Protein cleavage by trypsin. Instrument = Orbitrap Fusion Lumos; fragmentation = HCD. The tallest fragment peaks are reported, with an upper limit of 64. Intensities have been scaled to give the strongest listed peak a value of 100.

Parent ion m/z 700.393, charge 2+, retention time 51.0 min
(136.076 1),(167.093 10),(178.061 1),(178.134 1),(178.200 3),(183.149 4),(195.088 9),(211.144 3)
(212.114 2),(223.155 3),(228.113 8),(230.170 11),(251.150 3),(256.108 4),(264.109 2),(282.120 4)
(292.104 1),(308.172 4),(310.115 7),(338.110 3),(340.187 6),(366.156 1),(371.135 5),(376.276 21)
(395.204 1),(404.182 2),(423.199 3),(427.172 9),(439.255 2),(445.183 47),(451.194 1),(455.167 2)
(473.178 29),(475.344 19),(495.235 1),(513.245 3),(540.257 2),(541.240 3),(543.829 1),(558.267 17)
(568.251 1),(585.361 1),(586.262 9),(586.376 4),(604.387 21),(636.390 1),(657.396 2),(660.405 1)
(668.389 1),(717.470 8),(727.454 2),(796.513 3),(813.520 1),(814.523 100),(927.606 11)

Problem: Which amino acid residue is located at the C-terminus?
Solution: Lysine, i.e. K.

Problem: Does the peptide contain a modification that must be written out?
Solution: Yes, record a TMT 6/10/11-plex tag on K10.

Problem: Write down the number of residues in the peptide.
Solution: 10 residues in total.

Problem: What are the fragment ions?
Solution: 376.276: y1 +K(tmt); 475.344: y2 +V; 604.387: y3 +E; 717.470: y4 +I; 814.523: y5 +P; 927.606: y6 +L; 473.178: b4; 586.262: b5 +L; 586.376: y3-H2O; 796.513: y5-H2O; 455.167: b4-H2O; 568.251: b5-H2O; 445.183: a4; 558.267: a5; 167.093: internal GH-CO; 183.149: internal LP-CO; 195.088: internal GH; 211.144: internal LP; 223.155: internal HL-CO; 251.150: internal HL; 308.172: internal GHL; 310.115: internal DGH; 340.187: internal PIE; 423.199: internal DGHL; 439.255: internal PIEV; 136.076: imm(Y); 230.170: intact tag

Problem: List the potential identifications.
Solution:
  YDGHLPIEVK(tmt) [99%]

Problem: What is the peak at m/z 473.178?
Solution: Ion b4 is the peak at m/z 473.178: the first 4 residues (YDGH), charge 1+.

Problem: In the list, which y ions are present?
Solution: y1, y2, y3, y4, y5 and y6.

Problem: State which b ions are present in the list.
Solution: b4 and b5.

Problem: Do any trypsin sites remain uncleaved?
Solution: Missed sites: 0.